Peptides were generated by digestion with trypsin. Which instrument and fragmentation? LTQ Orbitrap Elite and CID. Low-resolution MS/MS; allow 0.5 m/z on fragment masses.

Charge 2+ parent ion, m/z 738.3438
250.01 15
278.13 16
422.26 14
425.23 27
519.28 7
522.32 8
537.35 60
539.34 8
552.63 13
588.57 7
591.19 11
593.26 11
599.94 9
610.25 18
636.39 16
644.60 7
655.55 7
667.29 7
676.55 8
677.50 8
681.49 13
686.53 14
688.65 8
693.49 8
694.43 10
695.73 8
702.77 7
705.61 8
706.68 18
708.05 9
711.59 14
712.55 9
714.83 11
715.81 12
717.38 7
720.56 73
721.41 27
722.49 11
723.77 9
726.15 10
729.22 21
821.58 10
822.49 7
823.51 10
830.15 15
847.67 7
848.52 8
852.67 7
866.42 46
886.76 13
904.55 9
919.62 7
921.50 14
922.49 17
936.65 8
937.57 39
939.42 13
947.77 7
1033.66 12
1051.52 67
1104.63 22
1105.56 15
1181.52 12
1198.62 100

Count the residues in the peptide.
A total of 12 residues.

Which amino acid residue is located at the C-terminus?
K = lysine.

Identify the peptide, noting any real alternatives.
NYFNAETVDFQK
Confidence in the match: 0.99
Runners-up: nothing close

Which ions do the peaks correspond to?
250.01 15 ?
278.13 16 b2
422.26 14 y3
425.23 27 b3
519.28 7 y4-H2O
522.32 8 b4-NH3
537.35 60 y4
539.34 8 b4
552.63 13 ?
588.57 7 ?
591.19 11 ?
593.26 11 b5-NH3
599.94 9 y10(2+)
610.25 18 b5
636.39 16 y5
644.60 7 ?
655.55 7 ?
667.29 7 ?
676.55 8 ?
677.50 8 ?
681.49 13 y11(2+)
686.53 14 ?
688.65 8 ?
693.49 8 ?
694.43 10 ?
695.73 8 ?
702.77 7 ?
705.61 8 ?
706.68 18 ?
708.05 9 ?
711.59 14 ?
712.55 9 ?
714.83 11 ?
715.81 12 ?
717.38 7 ?
720.56 73 ?
721.41 27 ?
722.49 11 ?
723.77 9 ?
726.15 10 ?
729.22 21 precursor-H2O(2+)
821.58 10 ?
822.49 7 ?
823.51 10 ?
830.15 15 ?
847.67 7 ?
848.52 8 y7-H2O
852.67 7 ?
866.42 46 y7
886.76 13 ?
904.55 9 ?
919.62 7 y8-H2O
921.50 14 b8-H2O
922.49 17 b8-NH3
936.65 8 ?
937.57 39 y8
939.42 13 b8
947.77 7 ?
1033.66 12 ?
1051.52 67 y9
1104.63 22 ?
1105.56 15 ?
1181.52 12 y10-NH3
1198.62 100 y10

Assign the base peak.
m/z 1198.62 represents y10, namely the last 10 residues (FNAETVDFQK), charge 1+.

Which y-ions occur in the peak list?
y3, y4, y5, y7, y8, y9, y10 and y11.